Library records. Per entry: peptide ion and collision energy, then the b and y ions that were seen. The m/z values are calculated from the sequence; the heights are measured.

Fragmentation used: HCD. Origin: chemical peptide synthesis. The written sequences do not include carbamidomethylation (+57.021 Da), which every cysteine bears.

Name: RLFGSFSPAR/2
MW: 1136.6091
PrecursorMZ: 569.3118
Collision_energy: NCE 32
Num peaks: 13
175.1190 100 y1
270.1924 4 b2
343.2088 13 y3
417.2609 4 b3
430.2408 9 y4
577.3093 9 y5
664.3413 4 y6
708.3828 20 b6
721.3628 19 y7
795.4148 72 b7
868.4312 50 y8
963.5047 62 b9
981.5153 71 y9

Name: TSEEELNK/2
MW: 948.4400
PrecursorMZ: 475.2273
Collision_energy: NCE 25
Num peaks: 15
147.1128 12 y1
189.0870 60 b2
261.1557 16 y2
318.1296 4 b3
374.2398 8 y3
381.1874 2 y6++
424.7034 16 y7++
447.1722 2 b4
503.2824 11 y4
576.2148 2 b5
632.3250 36 y5
689.2988 3 b6
761.3676 100 y6
803.3417 2 b7
848.3996 43 y7

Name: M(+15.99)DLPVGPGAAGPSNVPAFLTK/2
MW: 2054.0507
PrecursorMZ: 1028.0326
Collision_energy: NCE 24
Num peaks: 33
147.1128 2 y1
248.1605 7 y2
263.0696 18 b2
361.2445 8 y3
376.1537 53 b3
473.2065 4 b4
508.3130 4 y4
572.2748 23 b5
579.3501 1 y5
629.2963 12 b6
676.4028 40 y6
713.8881 8 y15++
742.3988 16 y16++
775.4713 4 y7
783.3705 2 b8
840.4594 100 y18++
854.4077 9 b9
889.5142 2 y8
897.0015 12 y19++
925.4448 12 b10
982.4662 4 b11
1073.5990 10 y10
1130.6205 23 y11
1201.6576 15 y12
1272.6947 3 y13
1280.5940 1 b14
1329.7162 2 y14
1379.6624 10 b15
1426.7689 20 y15
1483.7904 31 y16
1582.8588 2 y17
1679.9115 14 y18
1694.8207 1 b18

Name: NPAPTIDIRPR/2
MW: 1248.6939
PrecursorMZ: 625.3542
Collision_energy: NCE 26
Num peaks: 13
175.1190 5 y1
212.1030 61 b2
272.1717 12 y2
283.1401 35 b3
484.2878 53 y8++
519.8063 60 y9++
541.3569 94 y4
568.3328 28 y10++
656.3839 7 y5
709.3515 48 b7
870.5156 6 y7
967.5684 100 y8
1038.6055 9 y9

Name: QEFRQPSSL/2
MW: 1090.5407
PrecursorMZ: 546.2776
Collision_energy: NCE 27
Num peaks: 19
132.1019 43 y1
219.1339 94 y2
258.1085 24 b2
306.1660 4 y3
345.1719 6 b5++
393.6983 3 b6++
403.2187 54 y4
405.1768 4 b3
437.2143 19 b7++
480.7303 35 b8++
531.2773 4 y5
561.2780 19 b4
687.3784 28 y6
689.3365 40 b5
786.3893 3 b6
834.4468 100 y7
873.4213 32 b7
960.4534 16 b8
963.4894 24 y8

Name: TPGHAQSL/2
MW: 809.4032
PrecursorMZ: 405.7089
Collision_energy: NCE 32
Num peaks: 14
110.0706 38 imm H
132.1019 100 y1
199.1077 10 b2
219.1339 81 y2
232.6162 5 b5++
296.6455 14 b6++
355.1850 26 y7++
393.1881 24 b4
464.2252 25 b5
555.2885 6 y5
592.2838 28 b6
612.3100 18 y6
679.3158 14 b7
709.3628 31 y7

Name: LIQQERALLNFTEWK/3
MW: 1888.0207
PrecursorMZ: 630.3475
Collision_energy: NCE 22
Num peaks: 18
147.1128 6 y1
227.1754 34 b2
333.1921 6 y2
355.2340 6 b3
420.2403 9 b7++
476.7823 11 b8++
533.3244 6 b9++
563.2824 9 y4
590.3458 6 b10++
703.8750 6 y11++
710.3508 6 y5
767.9042 29 y12++
824.3937 20 y6
831.9335 100 y13++
839.4734 6 b7
888.4756 11 y14++
937.4778 9 y7
952.5574 6 b8

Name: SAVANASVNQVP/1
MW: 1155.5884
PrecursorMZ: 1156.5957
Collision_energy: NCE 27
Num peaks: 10
159.0764 3 b2
258.1448 10 b3
329.1819 9 b4
443.2249 21 b5
514.2620 51 b6
601.2940 25 b7
700.3624 19 b8
814.4053 20 b9
942.4639 99 b10
1041.5323 100 b11

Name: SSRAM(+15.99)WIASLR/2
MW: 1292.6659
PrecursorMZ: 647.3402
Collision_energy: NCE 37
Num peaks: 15
175.0713 13 b2
175.1190 100 y1
288.2030 10 y2
331.1725 25 b3
368.1658 3 b6++
375.2350 13 y3
402.2096 5 b4
446.2722 31 y4
460.2263 3 b8++
549.2449 3 b5
559.3562 31 y5
735.3243 10 b6
745.4355 36 y6
963.5081 5 y8
1006.4775 5 b9

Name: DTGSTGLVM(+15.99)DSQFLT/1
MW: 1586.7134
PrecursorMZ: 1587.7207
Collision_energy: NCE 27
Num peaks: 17
508.2766 4 y4
519.2045 12 b6
632.2886 48 b7
731.3570 70 b8
857.3710 62 y7
878.3924 44 b9
956.4393 36 y8
993.4194 43 b10
1069.5234 3 y9
1080.4514 31 b11
1126.5449 34 y10
1208.5100 54 b12
1227.5925 14 y11
1314.6246 5 y12
1355.5784 100 b13
1371.6461 16 y13
1468.6625 58 b14

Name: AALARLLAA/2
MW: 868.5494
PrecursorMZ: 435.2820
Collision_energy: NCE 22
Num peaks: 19
143.0815 50 b2
161.0921 81 y2
256.1656 18 b3
274.1761 4 y3
298.6976 7 b6++
327.2027 4 b4
355.2396 27 b7++
364.2449 55 y7++
387.2602 2 y4
390.7581 30 b8++
399.7634 6 y8++
483.3038 9 b5
543.3613 16 y5
596.3879 27 b6
614.3984 67 y6
709.4719 100 b7
727.4825 94 y7
780.5090 25 b8
798.5196 9 y8

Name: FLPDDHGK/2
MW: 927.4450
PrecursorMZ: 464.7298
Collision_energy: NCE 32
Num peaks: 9
204.1343 4 y2
261.1598 11 b2
334.6536 59 y6++
341.1932 21 y3
391.1956 2 y7++
456.2201 16 y4
571.2471 13 y5
668.2998 100 y6
781.3839 2 y7

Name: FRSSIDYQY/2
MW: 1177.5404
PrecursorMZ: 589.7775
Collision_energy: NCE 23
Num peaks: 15
182.0812 75 y1
304.1768 6 b2
310.1397 28 y2
353.6796 7 b6++
391.2088 1 b3
435.2112 54 b7++
473.2031 7 y3
478.2408 3 b4
499.2405 69 b8++
588.2300 3 y4
591.3250 39 b5
706.3519 100 b6
869.4152 85 b7
875.3781 1 y7
997.4738 82 b8